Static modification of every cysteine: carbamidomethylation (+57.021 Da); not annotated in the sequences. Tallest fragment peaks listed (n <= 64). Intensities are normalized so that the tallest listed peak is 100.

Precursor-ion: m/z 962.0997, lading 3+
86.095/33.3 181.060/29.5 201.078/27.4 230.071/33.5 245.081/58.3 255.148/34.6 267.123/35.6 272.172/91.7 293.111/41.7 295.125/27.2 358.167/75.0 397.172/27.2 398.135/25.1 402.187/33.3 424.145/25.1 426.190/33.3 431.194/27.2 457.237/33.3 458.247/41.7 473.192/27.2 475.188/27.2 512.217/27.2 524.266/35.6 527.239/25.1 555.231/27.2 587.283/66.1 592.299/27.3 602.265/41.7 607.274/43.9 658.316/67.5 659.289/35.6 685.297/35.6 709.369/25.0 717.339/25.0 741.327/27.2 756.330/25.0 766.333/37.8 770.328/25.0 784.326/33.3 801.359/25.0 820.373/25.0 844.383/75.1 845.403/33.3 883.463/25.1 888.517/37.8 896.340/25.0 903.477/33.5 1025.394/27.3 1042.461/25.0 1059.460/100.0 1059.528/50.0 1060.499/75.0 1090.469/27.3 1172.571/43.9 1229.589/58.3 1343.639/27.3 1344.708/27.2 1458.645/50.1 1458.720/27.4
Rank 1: MYENFVEEVDAVDNGISQWAEGEPR
P(correct): 90%
Monoisotopic mass: 2883.2658 Da; Precursor error: +4.0 ppm; Explained intensity: 31%; Backbone bonds with an ion: 9 of 24; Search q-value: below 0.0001; Source protein: MYG1 exonuclease (MYG1, Q9HB07); Neutral mass: 2883.277 Da; Residues whose order the peaks leave open: M1-V6, E7-V12, I16-Q18, E21-E23, P24-R25
Assignments:
- 272.17: y2
- 844.38: y7
- 658.32: y6
- 587.28: y5
- 1229.59: y11
- 1458.65: y13
- 1172.57: y10
- 766.33: b6-H2O
- 255.15: y2-NH3
- 86.10: immonium L/I
- 784.33: b6
- 1025.39: b8-NH3
- 1343.64: y12
- 896.34: b7-NH3
- 1042.46: y9-NH3

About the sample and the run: The sample comes from Homo sapiens. Proteins were cut into peptides with trypsin. Instrument | TripleTOF 5600.